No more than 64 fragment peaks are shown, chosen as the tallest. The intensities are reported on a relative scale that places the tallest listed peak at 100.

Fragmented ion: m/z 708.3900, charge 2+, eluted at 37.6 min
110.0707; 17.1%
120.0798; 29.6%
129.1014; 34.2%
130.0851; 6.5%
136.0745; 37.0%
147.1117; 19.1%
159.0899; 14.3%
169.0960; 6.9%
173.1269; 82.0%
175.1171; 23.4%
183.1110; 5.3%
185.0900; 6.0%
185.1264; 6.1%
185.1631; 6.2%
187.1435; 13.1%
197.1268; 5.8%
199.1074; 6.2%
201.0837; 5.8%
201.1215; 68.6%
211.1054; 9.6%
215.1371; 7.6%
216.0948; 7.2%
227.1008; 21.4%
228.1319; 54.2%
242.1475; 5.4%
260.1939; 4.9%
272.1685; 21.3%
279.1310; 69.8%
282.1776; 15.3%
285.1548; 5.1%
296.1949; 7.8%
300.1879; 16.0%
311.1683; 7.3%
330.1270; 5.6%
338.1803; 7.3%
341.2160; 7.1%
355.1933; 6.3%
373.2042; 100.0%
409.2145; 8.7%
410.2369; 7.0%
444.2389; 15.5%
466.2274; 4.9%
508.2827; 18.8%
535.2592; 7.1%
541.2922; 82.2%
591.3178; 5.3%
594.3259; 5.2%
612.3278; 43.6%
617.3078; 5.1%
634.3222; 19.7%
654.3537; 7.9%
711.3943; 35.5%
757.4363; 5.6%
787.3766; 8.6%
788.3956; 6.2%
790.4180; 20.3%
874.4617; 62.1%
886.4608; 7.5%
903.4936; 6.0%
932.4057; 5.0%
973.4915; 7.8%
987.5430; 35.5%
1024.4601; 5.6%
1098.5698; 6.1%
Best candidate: SIVQLYVAPAPEK at M+1 (prob. 0.80) / SIVQ(deam)LYVAPAPEK (prob. 0.10)
Source protein: Proton-coupled folate transporter (SLC46A1, Q96NT5); Protein positions: 250-262; Species: Homo sapiens
Peak identities (top candidate):
147.1117	y1
373.2042	y3
444.2389	y4
541.2922	y5
612.3278	y6
711.3943	y7
874.4617	y8
987.5430	y9
201.1215	b2
300.1879	b3
129.1014	y1-H2O
130.0851	y1-NH3
355.1933	y3-H2O
594.3259	y6-H2O
1098.5698	y10-NH3
183.1110	b2-H2O
282.1776	b3-H2O
410.2369	b4-H2O
173.1269	a2
169.0960	AP internal
199.1074	PE-CO internal
227.1008	PE internal
228.1319	VQ internal
242.1475	QL internal
341.2160	IVQ internal
136.0745	Imm-Y

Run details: Organism of origin: Homo sapiens. Digestion of the proteins employed trypsin. Fragmentation technique: HCD.